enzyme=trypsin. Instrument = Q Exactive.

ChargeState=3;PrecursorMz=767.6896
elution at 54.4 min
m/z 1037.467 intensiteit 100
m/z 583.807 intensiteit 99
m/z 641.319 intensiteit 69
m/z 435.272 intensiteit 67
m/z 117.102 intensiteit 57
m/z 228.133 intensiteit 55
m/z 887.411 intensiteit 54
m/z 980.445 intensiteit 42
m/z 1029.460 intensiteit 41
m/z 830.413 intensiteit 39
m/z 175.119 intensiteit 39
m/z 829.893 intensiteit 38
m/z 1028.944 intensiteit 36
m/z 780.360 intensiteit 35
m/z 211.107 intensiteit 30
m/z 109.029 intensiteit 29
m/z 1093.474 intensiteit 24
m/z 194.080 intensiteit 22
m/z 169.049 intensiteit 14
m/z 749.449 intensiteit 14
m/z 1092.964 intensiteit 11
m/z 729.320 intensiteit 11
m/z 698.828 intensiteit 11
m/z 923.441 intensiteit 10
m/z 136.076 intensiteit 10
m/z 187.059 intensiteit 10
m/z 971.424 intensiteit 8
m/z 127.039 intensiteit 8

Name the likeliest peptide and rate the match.
VQNGEDVYDDQGRQFDIFR
Probability: 0.99

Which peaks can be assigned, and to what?
175.119 -> y1 +R | 435.272 -> y3 +IF | 583.807 -> y9^2 | 641.319 -> y10^2 +D | 698.828 -> y11^2 +D | 780.360 -> y12^2 +Y | 829.893 -> y13^2 +V | 887.411 -> y14^2 +D | 980.445 -> y16^2 +GE | 1037.467 -> y17^2 +N | 228.133 -> b2 +VQ | 971.424 -> y16-18^2 | 1028.944 -> y17-17^2 | 1092.964 -> y18-17^2 | 211.107 -> b2-17 | 136.076 -> Imm-Y | 1093.474 -> y18-17^2 M+1

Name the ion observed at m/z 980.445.
m/z 980.445 represents y16^2, namely the last 16 residues (GEDVYDDQGRQFDIFR), charge 2+.

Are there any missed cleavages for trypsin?
1 left uncut: after R13.